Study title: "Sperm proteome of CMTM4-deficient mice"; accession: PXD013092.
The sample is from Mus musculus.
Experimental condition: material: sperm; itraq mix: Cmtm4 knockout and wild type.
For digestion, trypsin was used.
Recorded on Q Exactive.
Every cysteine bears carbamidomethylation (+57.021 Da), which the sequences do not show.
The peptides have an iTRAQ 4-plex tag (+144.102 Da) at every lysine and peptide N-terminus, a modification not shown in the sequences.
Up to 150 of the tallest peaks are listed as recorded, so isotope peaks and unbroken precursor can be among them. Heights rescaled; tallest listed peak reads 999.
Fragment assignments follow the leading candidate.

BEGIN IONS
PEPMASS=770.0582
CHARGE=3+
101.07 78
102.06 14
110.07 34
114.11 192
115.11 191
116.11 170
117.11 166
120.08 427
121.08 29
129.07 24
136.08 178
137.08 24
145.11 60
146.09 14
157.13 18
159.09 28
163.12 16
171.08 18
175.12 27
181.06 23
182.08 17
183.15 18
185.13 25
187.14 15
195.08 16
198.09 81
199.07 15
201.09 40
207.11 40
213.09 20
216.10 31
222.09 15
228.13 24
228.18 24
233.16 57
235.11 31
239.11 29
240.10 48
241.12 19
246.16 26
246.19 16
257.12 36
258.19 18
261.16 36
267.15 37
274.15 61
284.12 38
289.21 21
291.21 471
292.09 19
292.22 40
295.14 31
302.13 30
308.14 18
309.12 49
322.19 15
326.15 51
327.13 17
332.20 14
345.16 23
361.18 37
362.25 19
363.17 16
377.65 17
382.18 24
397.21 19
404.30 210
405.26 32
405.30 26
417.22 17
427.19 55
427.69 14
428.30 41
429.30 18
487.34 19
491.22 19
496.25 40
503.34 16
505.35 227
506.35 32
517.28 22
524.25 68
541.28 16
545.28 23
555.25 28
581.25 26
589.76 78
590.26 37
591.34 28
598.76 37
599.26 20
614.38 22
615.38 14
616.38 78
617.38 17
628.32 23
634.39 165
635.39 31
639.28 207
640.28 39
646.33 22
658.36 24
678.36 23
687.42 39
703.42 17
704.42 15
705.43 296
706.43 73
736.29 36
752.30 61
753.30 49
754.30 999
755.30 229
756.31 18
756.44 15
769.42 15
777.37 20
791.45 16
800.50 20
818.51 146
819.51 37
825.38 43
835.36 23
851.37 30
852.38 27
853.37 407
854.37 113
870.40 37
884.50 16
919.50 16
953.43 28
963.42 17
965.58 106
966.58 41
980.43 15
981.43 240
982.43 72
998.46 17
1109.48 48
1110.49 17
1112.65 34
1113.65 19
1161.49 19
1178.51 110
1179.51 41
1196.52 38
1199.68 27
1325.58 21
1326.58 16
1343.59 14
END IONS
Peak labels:
imm(Q)	101.07
imm(E)	102.06
reporter	114.11
reporter	115.11
reporter	116.11
reporter	117.11
imm(F)	120.08
imm(F)+i	121.08
imm(Y)	136.08
imm(Y)+i	137.08
intact tag	145.11
int LA-CO	157.13
int LA	185.13
int QS-H2O	198.09
int AE	201.09
int SF-CO	207.11
int QS	216.10
int VQ	228.13
int FL-CO	233.16
int SF	235.11
a1	246.16
int QQ	257.12
int FL	261.16
int FF-CO	267.15
b1	274.15
int AET-H2O	284.12
y1	291.21
y1+i	292.22
int FF	295.14
int AET	302.13
int FLA	332.20
int QSF-H2O	345.16
b2	361.18
int QSF	363.17
int SFF	382.18
y2	404.30
y2+i	405.30
y3-H2O	487.34
a3	496.25
y3	505.35
y3+i	506.35
b3	524.25
y9-H2O^2	591.34
y4-H2O	616.38
y4-H2O+i	617.38
y4	634.39
y4+i	635.39
b4	639.28
b4+i	640.28
y5-H2O	687.42
y5	705.43
y5+i	706.43
b5-H2O	736.29
b5	754.30
b5+i	755.30
b5+2i	756.31
y6-H2O	800.50
y6	818.51
y6+i	819.51
a6	825.38
b6-H2O	835.36
b6	853.37
b6+i	854.37
a7	953.43
b7-H2O	963.42
y7	965.58
y7+i	966.58
b7	981.43
b7+i	982.43
b8	1109.48
b8+i	1110.49
y8	1112.65
y8+i	1113.65
b9-H2O	1178.51
b9-H2O+i	1179.51
b9	1196.52
y9	1199.68
b10-H2O	1325.58
b10-H2O+i	1326.58
b10	1343.59
Sequence: ESYDDVQQSFFLAETLK
Estimated confidence: almost certain, 99%
Other contenders: none
Formula: C99[13C]6H158N22[15N]2O34; Mass error: +0.6 ppm; Share of listed intensity explained: 81%; Measured neutral mass: 2307.153 Da; Order taken from the database: none